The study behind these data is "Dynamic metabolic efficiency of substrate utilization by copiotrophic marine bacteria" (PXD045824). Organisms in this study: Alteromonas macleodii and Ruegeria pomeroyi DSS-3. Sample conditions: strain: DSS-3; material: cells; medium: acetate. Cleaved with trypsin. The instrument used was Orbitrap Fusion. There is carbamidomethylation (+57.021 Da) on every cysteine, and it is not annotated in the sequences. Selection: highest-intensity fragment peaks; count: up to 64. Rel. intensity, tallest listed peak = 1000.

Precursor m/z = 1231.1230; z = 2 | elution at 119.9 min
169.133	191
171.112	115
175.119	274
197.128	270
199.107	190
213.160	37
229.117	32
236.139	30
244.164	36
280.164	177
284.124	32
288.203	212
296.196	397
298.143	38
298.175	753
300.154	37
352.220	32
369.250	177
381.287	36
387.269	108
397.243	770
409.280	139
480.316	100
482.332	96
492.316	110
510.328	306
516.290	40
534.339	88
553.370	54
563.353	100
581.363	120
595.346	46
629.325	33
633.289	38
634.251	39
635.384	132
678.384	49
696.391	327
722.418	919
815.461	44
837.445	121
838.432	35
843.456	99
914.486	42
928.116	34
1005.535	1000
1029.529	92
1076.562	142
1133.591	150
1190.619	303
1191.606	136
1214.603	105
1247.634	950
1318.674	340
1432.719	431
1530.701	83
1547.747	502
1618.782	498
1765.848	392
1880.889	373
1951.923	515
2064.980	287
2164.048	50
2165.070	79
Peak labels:
175.12 y1
288.20 y2
387.27 y3
534.34 y4
635.38 y5
722.42 y6
837.45 y7
1005.54 y9
1076.56 y10
1133.59 y11
1190.62 y12
1247.63 y13
1318.67 y14
1432.72 y15
1547.75 y16
1618.78 y17
1765.85 y18
1880.89 y19
1951.92 y20
2064.98 y21
2164.05 y22
199.11 b2
298.18 b3
397.24 b4
510.33 b5
581.36 b6
696.39 b7
843.46 b8
914.49 b9
1029.53 b10
1214.60 b12
1530.70 y16-NH3
280.16 b3-H2O
492.32 b5-H2O
563.35 b6-H2O
678.38 b7-H2O
171.11 a2
369.25 a4
482.33 a5
553.37 a6
815.46 a8
169.13 int(PV-CO)
197.13 int(PV)
213.16 int(VL)
284.12 int(PAD)
296.20 int(PVV)
300.15 int(LAD)
409.28 int(PVVL)
480.32 int(PVVLA)
595.35 int(PVVLAD)
Rank 1: TPVVLADFADNAGGGAPADSTFVLR
Probability: 0.99
Close rivals: none found
PTMs: none
Matched intensity: 95%
Cleavages seen: 22 of 24
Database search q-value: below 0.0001
From protein: Microcystinase C (SPO1209, Q5LU49)
Neutral mass: 2460.231 Da
Order not shown by the fragments: T1-P2, P17-A18